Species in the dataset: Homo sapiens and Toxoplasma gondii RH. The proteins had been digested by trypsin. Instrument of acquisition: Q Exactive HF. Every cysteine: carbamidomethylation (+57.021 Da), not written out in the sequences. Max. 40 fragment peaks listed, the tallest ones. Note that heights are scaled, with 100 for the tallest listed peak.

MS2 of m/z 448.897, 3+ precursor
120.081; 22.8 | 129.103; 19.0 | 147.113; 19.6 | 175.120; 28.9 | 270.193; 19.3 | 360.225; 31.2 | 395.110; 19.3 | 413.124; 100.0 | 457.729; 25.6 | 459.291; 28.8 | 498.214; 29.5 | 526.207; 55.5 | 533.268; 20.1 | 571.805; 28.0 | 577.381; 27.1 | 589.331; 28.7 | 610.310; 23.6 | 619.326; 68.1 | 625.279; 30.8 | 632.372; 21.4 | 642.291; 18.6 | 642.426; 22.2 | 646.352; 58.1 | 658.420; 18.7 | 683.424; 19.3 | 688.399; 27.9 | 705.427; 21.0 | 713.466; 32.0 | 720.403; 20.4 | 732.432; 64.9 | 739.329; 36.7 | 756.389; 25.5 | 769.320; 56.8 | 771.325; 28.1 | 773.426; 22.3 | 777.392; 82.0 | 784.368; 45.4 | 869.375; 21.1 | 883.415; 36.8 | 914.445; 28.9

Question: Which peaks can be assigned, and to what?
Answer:
mz,ion
147.113,y_1+ +K
360.225,y_3+ +NV
459.291,y_4+ +V
720.403,y_6+ +NF
413.124,b_3+ +CDH
526.207,b_4+ +I
625.279,b_5+ +V
739.329,b_6+ +N
129.103,y_1-H2O+
589.331,y_5-NH3+
395.110,b_3-H2O+
869.375,b_7-NH3+
498.214,a_4+
120.081,imm F

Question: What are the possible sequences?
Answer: CDHIVNFVNVK
Confidence in the match: near certain